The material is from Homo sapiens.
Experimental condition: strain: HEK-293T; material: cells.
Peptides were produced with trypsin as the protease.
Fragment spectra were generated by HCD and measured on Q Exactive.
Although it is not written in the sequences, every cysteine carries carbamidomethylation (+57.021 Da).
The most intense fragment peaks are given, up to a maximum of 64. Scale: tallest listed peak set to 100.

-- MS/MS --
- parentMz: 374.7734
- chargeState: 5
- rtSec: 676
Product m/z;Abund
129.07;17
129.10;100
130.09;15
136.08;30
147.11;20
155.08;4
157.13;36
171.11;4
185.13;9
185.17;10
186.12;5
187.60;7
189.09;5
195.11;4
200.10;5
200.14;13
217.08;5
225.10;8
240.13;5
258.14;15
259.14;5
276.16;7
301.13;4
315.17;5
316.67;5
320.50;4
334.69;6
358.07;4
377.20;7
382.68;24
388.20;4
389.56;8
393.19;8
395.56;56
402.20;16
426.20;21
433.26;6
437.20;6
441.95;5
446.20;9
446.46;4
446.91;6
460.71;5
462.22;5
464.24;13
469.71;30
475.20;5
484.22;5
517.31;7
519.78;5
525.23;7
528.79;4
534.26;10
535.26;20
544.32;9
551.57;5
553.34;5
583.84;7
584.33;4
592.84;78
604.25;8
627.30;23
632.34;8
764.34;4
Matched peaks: 147.11 y1 +K, 276.16 y2 +E, 377.20 y3 +T, 464.24 y4 +S, 627.30 y5 +Y, 382.68 y6++ +H, 426.20 y7++ +S, 469.71 y8++ +S, 200.14 b2 +AK, 315.17 b3 +D, 402.20 b4 +S, 129.10 y1-H2O, 130.09 y1-NH3, 258.14 y2-H2O, 460.71 y8-H2O++, 525.23 y9-H2O++, 393.19 b8-H2O++, 136.08 imm. Y
Putative IDs:
1) AKDSGKSEESSHYSTEK - 99%
PTMs: none
Elemental formula: C76H120N22O33
Mass error: -4.4 ppm
Explained intensity: 45%
Bonds covered: 11 of 16
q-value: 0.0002
Organism: Homo sapiens
Precursor neutral mass: 1868.831 Da